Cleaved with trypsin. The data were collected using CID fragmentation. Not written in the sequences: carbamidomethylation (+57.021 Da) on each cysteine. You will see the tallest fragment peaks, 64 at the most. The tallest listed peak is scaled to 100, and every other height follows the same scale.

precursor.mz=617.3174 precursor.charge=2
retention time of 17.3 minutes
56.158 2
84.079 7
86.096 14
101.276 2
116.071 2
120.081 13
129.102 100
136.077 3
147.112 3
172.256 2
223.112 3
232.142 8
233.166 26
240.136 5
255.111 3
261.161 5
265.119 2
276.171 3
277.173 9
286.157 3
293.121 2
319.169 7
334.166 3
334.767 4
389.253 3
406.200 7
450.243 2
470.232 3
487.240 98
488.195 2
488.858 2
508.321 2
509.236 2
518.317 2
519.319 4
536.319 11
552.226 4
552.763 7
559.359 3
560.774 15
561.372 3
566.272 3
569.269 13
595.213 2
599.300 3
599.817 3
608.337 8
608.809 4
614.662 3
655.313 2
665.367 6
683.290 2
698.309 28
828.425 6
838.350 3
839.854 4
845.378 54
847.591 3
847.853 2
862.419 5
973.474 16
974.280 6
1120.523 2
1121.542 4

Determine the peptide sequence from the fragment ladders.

Precursor m/z = 617.3174, charge = 2+, neutral mass = 1232.620 Da.

In the y series, reading runs from the C-terminus and begins at water plus a proton (19.018):
y2 232.142: +213.124 = a gap that could be G + R, or N + V
y3 319.169: +87.027 = S
y4 406.200: +87.031 = S
y5 569.269: +163.069 = Y
y6 698.309: +129.040 = E
y7 845.378: +147.069 = F
y8 973.474: +128.096 = K
y9 1120.523: +147.049 = F
Beyond the last y ion, up to the whole peptide (MH+): 113.10 = L/I

With a proton (1.007) as the starting point, the b ladder from the N-terminus reads:
b2 261.161: +260.154 = a gap that could be F + L/I
b3 389.253: +128.092 = K
b4 536.319: +147.066 = F
b5 665.367: +129.048 = E
b6 828.425: +163.058 = Y

Result: LFKFEYSS[213.124], incomplete where a mass is shown. L = Leu or Ile.

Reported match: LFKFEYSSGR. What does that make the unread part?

The gap of 213.124 is GR, calculated 213.123.
Calculated mass 1232.619 Da; observed 1232.620 Da.

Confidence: confident, 99%
Matched peaks: 86.096 = L/I immonium, 120.081 = F immonium, 136.077 = Y immonium, 232.142 = y2, 233.166 = a2, 261.161 = b2, 276.171 = internal FK, 319.169 = y3, 389.253 = b3, 406.200 = y4, 487.240 = y8++, 518.317 = b4-H2O, 536.319 = b4, 560.774 = y9++, 569.269 = y5, 608.809 = precursor-NH3++, 665.367 = b5, 698.309 = y6, 828.425 = b6, 845.378 = y7, 973.474 = y8, 1120.523 = y9